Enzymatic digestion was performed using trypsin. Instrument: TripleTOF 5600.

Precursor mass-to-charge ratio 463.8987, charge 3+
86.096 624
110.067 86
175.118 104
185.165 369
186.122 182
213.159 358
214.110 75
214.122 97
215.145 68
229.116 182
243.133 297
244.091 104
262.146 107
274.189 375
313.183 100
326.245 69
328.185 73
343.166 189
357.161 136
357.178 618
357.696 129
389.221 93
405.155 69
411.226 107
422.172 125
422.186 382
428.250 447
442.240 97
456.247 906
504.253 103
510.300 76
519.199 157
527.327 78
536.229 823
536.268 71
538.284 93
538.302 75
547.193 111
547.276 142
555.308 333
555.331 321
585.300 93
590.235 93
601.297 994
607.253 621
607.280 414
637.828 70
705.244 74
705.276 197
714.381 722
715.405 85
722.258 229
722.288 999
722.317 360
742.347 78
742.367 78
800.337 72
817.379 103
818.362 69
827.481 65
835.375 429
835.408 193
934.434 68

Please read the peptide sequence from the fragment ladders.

Taking the precursor at m/z 463.8987 with its charge of 3+, we get a neutral mass of 1388.674 Da.

y series, C-terminal residue first, counted from water plus a proton (19.018):
y1 175.118: +156.100 = R
y2 262.146: +87.028 = S
y3 422.186: +160.040 = C(+57.02)
y4 536.229: +114.043 = N
y5 607.253: +71.024 = A
y6 722.288: +115.035 = D
y7 835.375: +113.087 = L/I
y8 934.434: +99.059 = V
Remainder from the last y ion to MH+: 455.25 = an open gap

b series, read from the N-terminus, beginning at a proton (1.007):
b2 243.133: +242.126 = a gap that fits E + L/I, or K + N (order open)
b3 357.178: +114.045 = N
b4 456.247: +99.069 = V
b5 555.308: +99.061 = V

Sequence with mass gaps: {242.126}NVVLDANC[+57.0215]SR. L stands for leucine or isoleucine, which have the same mass.

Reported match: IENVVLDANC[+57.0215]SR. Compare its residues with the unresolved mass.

IE accounts for the 242.126 gap (calc. 242.127).
Peptide mass: 1388.672 Da (calculated).

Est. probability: 0.99
Explained peaks:
86.10: immonium L/I
175.12: y1
185.17: internal VL-CO
213.16: internal VL
229.12: internal LD
243.13: b2
244.09: internal EN
262.15: y2
328.19: internal VLD
357.18: b3
405.16: y3-NH3
422.19: y3
428.25: a4
456.25: b4
519.20: y4-NH3
536.23: y4
538.28: b5-NH3
555.31: b5
590.24: y5-NH3
607.25: y5
705.28: y6-NH3
722.29: y6
818.36: y7-NH3
835.38: y7
934.43: y8